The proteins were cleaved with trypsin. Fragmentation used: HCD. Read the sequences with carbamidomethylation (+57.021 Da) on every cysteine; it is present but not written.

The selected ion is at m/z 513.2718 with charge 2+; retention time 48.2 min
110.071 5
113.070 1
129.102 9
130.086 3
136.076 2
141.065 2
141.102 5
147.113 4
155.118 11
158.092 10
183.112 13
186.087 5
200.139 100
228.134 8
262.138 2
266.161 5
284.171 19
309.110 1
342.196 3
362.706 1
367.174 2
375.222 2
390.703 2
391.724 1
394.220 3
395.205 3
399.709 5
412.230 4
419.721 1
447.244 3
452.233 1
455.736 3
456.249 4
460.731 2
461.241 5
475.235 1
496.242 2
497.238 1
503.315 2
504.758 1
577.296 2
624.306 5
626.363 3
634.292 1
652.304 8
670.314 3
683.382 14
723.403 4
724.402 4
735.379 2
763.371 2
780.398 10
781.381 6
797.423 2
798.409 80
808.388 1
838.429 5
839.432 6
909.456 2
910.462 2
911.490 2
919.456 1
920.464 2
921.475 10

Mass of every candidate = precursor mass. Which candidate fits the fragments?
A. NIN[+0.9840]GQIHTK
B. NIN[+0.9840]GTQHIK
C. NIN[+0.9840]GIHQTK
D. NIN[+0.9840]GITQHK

D: NIN[+0.9840]GITQHK.

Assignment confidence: 0.99
Peaks accounted for: 200.139 a2 | 798.409 y7 | 284.171 y2 | 683.382 y6 | 780.398 y7-H2O | 129.102 y1-H2O | 228.134 b2 | 781.381 y7-NH3 | 110.071 immonium H | 266.161 y2-H2O | 399.709 y7++ | 147.113 y1 | 412.230 y3 | 456.249 y8++ | 130.086 y1-NH3 | 626.363 y5 | 342.196 y6++ | 395.205 y3-NH3 | 394.220 y3-H2O | 447.244 y8-H2O++ | 367.174 int. TQH | 911.490 y8 | 496.242 b5-NH3 | 390.703 y7-H2O++ | 504.758 parent-NH3++
Another precursor seems to contribute: NADGYKLDK, charge 2, m/z 512.26; its peaks: 186.087 b2 | 262.138 y2 | 375.222 y3 | 503.315 y4 | 723.403 y6 | 838.429 y7